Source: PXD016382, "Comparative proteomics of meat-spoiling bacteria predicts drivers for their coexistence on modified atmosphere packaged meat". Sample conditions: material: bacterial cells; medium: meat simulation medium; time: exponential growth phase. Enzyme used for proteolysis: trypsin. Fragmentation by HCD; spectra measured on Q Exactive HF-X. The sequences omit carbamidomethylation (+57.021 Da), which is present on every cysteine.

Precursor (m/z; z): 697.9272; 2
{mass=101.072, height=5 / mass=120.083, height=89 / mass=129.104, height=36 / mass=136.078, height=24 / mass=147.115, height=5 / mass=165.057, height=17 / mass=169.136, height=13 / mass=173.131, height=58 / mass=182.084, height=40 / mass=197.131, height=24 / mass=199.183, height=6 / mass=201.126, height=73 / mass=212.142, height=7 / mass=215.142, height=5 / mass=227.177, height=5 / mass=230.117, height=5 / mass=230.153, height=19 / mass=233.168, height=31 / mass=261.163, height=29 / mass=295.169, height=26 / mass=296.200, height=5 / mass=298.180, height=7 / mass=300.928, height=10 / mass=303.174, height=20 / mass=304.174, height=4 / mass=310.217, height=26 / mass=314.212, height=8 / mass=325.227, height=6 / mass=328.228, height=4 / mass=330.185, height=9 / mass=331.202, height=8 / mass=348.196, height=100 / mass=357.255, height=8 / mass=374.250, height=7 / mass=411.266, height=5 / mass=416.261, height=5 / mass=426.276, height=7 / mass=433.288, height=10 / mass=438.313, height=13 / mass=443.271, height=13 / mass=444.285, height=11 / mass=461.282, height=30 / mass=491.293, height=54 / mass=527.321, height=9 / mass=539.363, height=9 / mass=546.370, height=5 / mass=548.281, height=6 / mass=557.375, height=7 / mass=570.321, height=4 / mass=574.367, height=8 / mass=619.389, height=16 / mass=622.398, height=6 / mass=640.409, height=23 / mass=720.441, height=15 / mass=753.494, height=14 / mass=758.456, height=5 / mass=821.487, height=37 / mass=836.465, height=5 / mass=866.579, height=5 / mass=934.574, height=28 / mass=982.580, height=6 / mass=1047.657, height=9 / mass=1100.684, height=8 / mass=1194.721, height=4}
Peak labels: 182.084: y1 +Y | 295.169: y2 +L | 491.293: y4 +PV | 619.389: y5 +K | 720.441: y6 +T | 821.487: y7 +T | 934.574: y8 +L | 1047.657: y9 +L | 1194.721: y10 +F | 201.126: b2 +SL | 348.196: b3 +F | 461.282: b4 +L | 574.367: b5 +L | 1100.684: b10 | 330.185: b3-H2O | 443.271: b4-H2O | 758.456: b7-H2O | 173.131: a2 | 433.288: a4 | 546.370: a5 | 169.136: internal PV-CO | 197.131: internal PV | 199.183: internal LL-CO | 212.142: internal TK-H2O | 215.142: internal LT | 227.177: internal LL | 230.153: internal TK | 233.168: internal LF-CO | 261.163: internal LF | 310.217: internal PVL | 325.227: internal KPV | 328.228: internal LLT | 331.202: internal TTK | 374.250: internal LFL | 426.276: internal TKPV | 438.313: internal KPVL | 444.285: internal LTTK | 120.083: immonium F | 136.078: immonium Y
Sequences that fit: {"SLFLLTTKPVLY": "confident"}
Calculated monoisotopic mass: 1393.8221 Da
Error: +12.7 ppm
Matched intensity: 79%
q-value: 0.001
Source protein: Ribosome-binding ATPase YchF (ychF, A0A2R8A441)
Position in protein: 193-204
Species: Carnobacterium divergens
Termini: one end was not made by the enzyme